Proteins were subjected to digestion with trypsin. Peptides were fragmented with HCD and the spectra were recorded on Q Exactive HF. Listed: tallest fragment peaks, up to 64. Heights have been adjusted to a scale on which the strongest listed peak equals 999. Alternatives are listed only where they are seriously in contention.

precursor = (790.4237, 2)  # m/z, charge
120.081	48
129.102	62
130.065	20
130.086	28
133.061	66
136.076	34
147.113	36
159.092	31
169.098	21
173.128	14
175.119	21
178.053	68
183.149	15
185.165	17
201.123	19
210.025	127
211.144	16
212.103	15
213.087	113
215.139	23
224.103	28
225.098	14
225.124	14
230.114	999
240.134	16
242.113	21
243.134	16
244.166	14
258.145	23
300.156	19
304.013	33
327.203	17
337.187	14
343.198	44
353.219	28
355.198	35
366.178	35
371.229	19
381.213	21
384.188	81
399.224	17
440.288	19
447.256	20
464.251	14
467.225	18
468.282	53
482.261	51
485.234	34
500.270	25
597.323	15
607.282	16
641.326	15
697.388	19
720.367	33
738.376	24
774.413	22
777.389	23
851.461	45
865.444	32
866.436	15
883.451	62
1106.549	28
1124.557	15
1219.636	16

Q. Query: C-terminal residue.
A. Asparagine (N)

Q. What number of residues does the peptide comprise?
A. Number of residues: 16.

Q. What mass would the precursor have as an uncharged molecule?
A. It is 1578.833 Da, since (m/z − 1.00728) × 2 gives that value.

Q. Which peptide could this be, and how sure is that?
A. EIGVTPASQPGSIIPN (99%)

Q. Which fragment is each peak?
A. 133.061 y1, 169.098 internal PA, 173.128 internal VT-28, 183.149 internal IP-28, 201.123 internal VT, 211.144 internal IP, 212.103 y2-18, 213.087 y2-17, 215.139 a2, 224.103 internal PGS-18, 225.124 b2-18, 230.114 y2, 240.134 internal GVT-18, 242.113 internal PGS, 243.134 b2, 258.145 internal GVT, 300.156 b3, 343.198 y3, 355.198 internal GVTP, 371.229 a4, 381.213 b4-18, 384.188 internal PASQ, 399.224 b4, 468.282 internal PGSII, 482.261 b5-18, 500.270 b5, 597.323 b6, 697.388 y7, 865.444 b9-18, 883.451 b9, 1106.549 b12-18, 1124.557 b12, 1219.636 b13-18

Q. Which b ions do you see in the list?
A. b2, b3, b4, b5, b6, b9 and b12.

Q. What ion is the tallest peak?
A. m/z 230.114 corresponds to y2, i.e. the last 2 residues (PN), charge 1+.

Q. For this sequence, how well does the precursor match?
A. By calculation the m/z is 790.4199, which means an error of +4.8 ppm.

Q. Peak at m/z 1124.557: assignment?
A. m/z 1124.557, ion b12, the first 12 residues (EIGVTPASQPGS), charge 1+.